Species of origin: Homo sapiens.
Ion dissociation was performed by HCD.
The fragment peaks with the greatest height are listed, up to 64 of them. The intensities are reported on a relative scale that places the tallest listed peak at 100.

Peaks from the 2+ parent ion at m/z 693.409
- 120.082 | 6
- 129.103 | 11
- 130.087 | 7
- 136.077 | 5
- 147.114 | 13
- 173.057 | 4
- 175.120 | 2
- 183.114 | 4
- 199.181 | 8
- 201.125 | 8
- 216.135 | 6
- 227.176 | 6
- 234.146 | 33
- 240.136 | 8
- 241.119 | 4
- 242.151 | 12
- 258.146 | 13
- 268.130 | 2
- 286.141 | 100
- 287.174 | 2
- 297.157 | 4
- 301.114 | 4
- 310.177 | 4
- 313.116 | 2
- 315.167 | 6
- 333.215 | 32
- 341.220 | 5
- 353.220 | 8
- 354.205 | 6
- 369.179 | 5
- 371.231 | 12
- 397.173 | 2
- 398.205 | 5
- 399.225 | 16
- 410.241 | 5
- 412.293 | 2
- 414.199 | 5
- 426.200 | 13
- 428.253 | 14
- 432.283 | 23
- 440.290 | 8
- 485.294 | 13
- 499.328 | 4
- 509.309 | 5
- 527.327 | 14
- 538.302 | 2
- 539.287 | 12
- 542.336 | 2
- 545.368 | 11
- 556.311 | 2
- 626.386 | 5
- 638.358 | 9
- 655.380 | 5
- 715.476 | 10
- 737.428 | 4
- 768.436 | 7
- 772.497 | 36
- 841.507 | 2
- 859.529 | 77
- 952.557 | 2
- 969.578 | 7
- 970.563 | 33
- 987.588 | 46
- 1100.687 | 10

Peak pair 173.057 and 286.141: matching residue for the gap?
That is a gap of 113.084, so it matches leucine or isoleucine (L/I) (residue mass 113.084).

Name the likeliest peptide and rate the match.
GDLLQSGGLLVVSK
Probability: 99%

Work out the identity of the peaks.
ion	m/z
y1-H2O	129.103
y1-NH3	130.087
y1	147.114
b2	173.057
LL-CO internal	199.181
y2-H2O	216.135
LL internal	227.176
y2	234.146
LQ internal	242.151
a3	258.146
b3-H2O	268.130
b3	286.141
SGGL internal	315.167
y3	333.215
GGLL internal	341.220
a4	371.231
b4	399.225
y4	432.283
y10-H2O(2+)	485.294
y5	545.368
y7	715.476
y8	772.497
y9	859.529
y10-H2O	969.578
y10-NH3	970.563
y10	987.588

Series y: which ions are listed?
y1, y2, y3, y4, y5, y7, y8, y9 and y10.

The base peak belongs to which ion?
Assignment for m/z 286.141: b3, i.e. the first 3 residues (GDL), charge 1+.

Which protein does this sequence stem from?
Prostamide/prostaglandin F synthase (PRXL2B, Q8TBF2), residues 140 to 153.